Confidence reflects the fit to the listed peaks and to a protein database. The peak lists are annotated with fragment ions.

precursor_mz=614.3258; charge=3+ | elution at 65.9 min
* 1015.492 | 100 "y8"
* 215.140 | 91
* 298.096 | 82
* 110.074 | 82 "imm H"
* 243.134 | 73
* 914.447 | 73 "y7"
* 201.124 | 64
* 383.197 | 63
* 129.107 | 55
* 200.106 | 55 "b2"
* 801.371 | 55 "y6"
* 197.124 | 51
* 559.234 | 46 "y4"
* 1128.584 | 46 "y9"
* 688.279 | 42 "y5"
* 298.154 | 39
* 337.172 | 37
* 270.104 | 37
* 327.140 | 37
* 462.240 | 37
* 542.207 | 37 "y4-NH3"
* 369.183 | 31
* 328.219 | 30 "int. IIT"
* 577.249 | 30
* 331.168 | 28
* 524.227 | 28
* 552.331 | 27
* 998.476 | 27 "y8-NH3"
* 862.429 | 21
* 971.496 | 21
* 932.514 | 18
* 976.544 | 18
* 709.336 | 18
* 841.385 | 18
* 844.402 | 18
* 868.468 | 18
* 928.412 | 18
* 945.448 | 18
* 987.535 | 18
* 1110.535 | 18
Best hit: AQIEASIITLLEHC[+57.0215]SR
Confidence in the match: fairly high, 90%
Chemical formula: C78H133N23O26S; Error: +2.3 ppm; Explained intensity: 36%; Backbone bonds with an ion: 7 of 15; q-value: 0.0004; Source protein: Intraflagellar transport protein 74 homolog (Ift74, Q8BKE9); Observed mass: 1839.956 Da

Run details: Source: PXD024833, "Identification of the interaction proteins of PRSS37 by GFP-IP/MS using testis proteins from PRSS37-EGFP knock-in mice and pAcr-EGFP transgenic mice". Source organism: Mus musculus. The study seeks interaction partners of the testis serine protease PRSS37. GFP immunoprecipitations from testis lysates of PRSS37-EGFP knock-in heterozygous mice (three) were compared with those from pAcr-EGFP transgenic mice (three), which served as negative controls for nonspecific binding to anti-GFP beads. The sample: material: testis; genotype: pAcr-EGFP transgenic; extract: anti-GFP immunoprecipitation. The digesting enzyme was trypsin. Note that the instrument was TripleTOF 5600.